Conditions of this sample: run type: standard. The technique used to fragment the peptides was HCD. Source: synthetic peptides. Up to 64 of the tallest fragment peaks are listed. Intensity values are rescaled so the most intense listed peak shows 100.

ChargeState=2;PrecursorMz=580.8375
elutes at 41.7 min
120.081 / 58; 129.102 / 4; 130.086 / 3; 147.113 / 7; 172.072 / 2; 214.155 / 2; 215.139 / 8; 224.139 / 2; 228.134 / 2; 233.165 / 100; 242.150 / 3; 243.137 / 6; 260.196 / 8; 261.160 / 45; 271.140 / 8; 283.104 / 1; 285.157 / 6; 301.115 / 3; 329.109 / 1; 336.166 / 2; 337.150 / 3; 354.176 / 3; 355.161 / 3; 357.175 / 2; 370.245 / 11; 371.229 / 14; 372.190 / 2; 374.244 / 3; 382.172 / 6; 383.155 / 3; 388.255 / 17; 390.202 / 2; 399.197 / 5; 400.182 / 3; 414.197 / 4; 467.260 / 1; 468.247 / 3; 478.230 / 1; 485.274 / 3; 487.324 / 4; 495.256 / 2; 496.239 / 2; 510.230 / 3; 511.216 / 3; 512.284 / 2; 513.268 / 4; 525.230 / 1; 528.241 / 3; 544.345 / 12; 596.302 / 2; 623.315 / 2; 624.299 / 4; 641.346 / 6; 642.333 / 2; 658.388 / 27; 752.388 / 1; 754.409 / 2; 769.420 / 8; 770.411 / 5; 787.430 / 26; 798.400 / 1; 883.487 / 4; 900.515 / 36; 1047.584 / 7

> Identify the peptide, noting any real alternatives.
LFLENGVQLK
Conf.: high

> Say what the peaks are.
120.081 -> imm F; 129.102 -> y1-H2O; 130.086 -> y1-NH3; 147.113 -> y1; 172.072 -> int NG; 214.155 -> int QL-CO; 228.134 -> int VQ; 233.165 -> a2; 242.150 -> int QL; 260.196 -> y2; 261.160 -> b2; 271.140 -> int NGV; 283.104 -> int ENG-H2O; 285.157 -> int GVQ; 301.115 -> int ENG; 357.175 -> int LEN; 370.245 -> y3-H2O; 371.229 -> y3-NH3; 372.190 -> int FLE-H2O; 374.244 -> b3; 388.255 -> y3; 390.202 -> int FLE; 399.197 -> int NGVQ; 400.182 -> int ENGV; 414.197 -> int LENG; 485.274 -> b4-H2O; 487.324 -> y4; 544.345 -> y5; 658.388 -> y6; 769.420 -> y7-H2O; 770.411 -> y7-NH3; 787.430 -> y7; 883.487 -> y8-NH3; 900.515 -> y8; 1047.584 -> y9

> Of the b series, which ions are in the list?
b2 and b3.

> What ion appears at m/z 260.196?
The ion observed at m/z 260.196 is y2. It represents the last 2 residues (LK), charge 1+.

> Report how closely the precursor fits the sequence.
The calculated m/z is 580.8373, so the error is +0.3 ppm.